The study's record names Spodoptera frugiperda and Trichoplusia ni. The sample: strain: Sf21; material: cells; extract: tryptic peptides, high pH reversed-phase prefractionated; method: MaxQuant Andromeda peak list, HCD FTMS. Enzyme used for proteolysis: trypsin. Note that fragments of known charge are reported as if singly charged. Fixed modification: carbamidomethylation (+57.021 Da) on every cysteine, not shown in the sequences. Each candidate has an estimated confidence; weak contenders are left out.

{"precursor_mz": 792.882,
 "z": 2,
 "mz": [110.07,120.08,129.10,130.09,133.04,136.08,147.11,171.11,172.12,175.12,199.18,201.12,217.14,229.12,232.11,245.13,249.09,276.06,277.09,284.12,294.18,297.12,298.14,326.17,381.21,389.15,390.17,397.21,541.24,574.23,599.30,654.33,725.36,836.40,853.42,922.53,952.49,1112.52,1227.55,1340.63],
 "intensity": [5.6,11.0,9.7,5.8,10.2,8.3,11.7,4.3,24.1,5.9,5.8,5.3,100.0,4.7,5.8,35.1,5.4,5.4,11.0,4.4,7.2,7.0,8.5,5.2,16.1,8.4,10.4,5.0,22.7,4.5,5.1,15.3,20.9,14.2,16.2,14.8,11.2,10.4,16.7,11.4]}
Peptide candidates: {"MILDCVQALCSFK": "99%"}
Theoretical neutral mass: 1583.7510 Da
Intensity explained: 72%
Bond coverage: 11 of 12
Neutral mass: 1583.749 Da
Fragment matches: {"147.11": "y1", "294.18": "y2", "381.21": "y3", "541.24": "y4", "654.33": "y5", "725.36": "y6", "853.42": "y7", "952.49": "y8", "1112.52": "y9", "1227.55": "y10", "1340.63": "y11", "245.13": "b2", "129.10": "y1-H2O", "130.09": "y1-NH3", "836.40": "y7-NH3", "217.14": "a2", "201.12": "internal LD-CO", "229.12": "internal LD", "276.06": "internal DC", "389.15": "internal LDC", "120.08": "Imm-F", "133.04": "Imm-C(cam)"}